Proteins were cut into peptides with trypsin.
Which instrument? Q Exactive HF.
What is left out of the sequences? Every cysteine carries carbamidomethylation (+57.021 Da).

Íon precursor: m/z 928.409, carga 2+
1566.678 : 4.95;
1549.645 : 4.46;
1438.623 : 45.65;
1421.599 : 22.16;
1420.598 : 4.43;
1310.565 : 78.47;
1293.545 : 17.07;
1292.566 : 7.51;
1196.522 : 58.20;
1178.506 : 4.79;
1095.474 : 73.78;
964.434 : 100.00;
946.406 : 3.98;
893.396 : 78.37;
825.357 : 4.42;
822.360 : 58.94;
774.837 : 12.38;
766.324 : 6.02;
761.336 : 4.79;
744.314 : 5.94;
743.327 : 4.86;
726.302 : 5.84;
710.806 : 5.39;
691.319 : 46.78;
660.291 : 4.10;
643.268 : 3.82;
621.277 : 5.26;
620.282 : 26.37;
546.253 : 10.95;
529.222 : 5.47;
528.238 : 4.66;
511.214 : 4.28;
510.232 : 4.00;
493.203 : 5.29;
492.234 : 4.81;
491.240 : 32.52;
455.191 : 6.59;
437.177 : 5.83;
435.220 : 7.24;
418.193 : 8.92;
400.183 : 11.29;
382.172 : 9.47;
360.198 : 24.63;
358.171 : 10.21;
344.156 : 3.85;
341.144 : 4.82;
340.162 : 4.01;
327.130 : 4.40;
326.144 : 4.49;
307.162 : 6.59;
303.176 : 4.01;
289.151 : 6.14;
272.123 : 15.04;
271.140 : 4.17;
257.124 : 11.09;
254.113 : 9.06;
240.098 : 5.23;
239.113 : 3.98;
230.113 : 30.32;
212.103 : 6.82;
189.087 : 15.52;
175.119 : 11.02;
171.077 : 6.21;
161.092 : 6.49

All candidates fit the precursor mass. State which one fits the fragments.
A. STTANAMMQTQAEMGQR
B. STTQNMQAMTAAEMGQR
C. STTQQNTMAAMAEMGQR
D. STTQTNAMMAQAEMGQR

Option C, STTQQNTMAAMAEMGQR.

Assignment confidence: 0.99
Fragment assignments: 175.12 (y(1) +R); 303.18 (y(2) +Q); 360.20 (y(3) +G); 491.24 (y(4) +M); 620.28 (y(5) +E); 691.32 (y(6) +A); 822.36 (y(7) +M); 893.40 (y(8) +A); 964.43 (y(9) +A); 1095.47 (y(10) +M); 1196.52 (y(11) +T); 1310.57 (y(12) +N); 1438.62 (y(13) +Q); 1566.68 (y(14) +Q); 189.09 (b(2) +ST); 418.19 (b(4) +TQ); 546.25 (b(5) +Q); 660.29 (b(6) +N); 761.34 (b(7) +T); 1178.51 (y(11)-H2O); 1293.55 (y(12)-NH3); 1421.60 (y(13)-NH3); 710.81 (y(13)-H2O^2+); 1549.65 (y(14)-NH3); 774.84 (y(14)-H2O^2+); 825.36 (y(15)-H2O^2+); 171.08 (b(2)-H2O); 272.12 (b(3)-H2O); 400.18 (b(4)-H2O); 528.24 (b(5)-H2O); 529.22 (b(5)-NH3); 643.27 (b(6)-NH3); 743.33 (b(7)-H2O); 744.31 (b(7)-NH3); 161.09 (a(2)); 212.10 (int TQ-H2O); 230.11 (int TQ); 257.12 (int QQ); 326.14 (int QNT-H2O); 340.16 (int TQQ-H2O); 344.16 (int QNT); 358.17 (int TQQ)